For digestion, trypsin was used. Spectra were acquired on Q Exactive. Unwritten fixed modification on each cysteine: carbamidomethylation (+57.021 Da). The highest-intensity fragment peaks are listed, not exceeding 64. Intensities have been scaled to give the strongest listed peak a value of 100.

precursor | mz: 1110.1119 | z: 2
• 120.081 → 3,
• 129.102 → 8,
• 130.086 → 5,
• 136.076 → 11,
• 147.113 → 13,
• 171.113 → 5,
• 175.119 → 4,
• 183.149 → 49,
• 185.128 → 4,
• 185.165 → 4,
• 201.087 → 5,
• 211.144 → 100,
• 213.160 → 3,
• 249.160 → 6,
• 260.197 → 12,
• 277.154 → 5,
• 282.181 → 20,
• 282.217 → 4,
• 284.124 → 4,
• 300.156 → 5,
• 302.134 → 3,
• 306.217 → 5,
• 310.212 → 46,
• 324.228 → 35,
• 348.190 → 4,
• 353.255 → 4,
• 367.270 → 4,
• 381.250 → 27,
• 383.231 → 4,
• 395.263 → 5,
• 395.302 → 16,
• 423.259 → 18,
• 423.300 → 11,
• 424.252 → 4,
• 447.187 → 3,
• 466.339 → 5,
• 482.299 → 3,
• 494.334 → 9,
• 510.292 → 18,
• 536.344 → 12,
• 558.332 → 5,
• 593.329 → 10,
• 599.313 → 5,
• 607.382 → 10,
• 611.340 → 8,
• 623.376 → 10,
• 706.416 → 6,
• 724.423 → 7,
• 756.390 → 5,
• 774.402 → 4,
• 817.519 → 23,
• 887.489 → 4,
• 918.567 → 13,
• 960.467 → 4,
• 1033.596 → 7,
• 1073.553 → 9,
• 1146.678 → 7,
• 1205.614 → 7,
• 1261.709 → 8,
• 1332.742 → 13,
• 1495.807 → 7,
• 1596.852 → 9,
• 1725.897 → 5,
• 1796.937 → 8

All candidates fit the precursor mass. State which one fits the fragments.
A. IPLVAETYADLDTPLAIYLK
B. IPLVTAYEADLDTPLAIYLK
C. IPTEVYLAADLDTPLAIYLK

The answer is A.

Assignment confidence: 99%
Matched peaks:
- y1-H2O, 129.102
- y1-NH3, 130.086
- immonium Y, 136.076
- y1, 147.113
- VA internal, 171.113
- a2, 183.149
- LA internal, 185.128
- LV-CO internal, 185.165
- AE internal, 201.087
- b2, 211.144
- LV internal, 213.160
- IY-CO internal, 249.160
- y2, 260.197
- IY internal, 277.154
- PLA internal, 282.181
- AET-H2O internal, 284.124
- VAE internal, 300.156
- AET internal, 302.134
- b3-H2O, 306.217
- PLV internal, 310.212
- b3, 324.228
- AIY internal, 348.190
- PLVA internal, 381.250
- TPLA internal, 383.231
- PLAI internal, 395.263
- a4, 395.302
- y3, 423.259
- b4, 423.300
- a5, 466.339
- b5, 494.334
- PLVAE internal, 510.292
- y4, 536.344
- PLAIY internal, 558.332
- y5, 607.382
- PLVAET internal, 611.340
- b6, 623.376
- b7-H2O, 706.416
- b7, 724.423
- y7, 817.519
- b8, 887.489
- y8, 918.567
- y9, 1033.596
- b10, 1073.553
- y10, 1146.678
- y11, 1261.709
- y12, 1332.742
- y13, 1495.807
- y14, 1596.852
- y15, 1725.897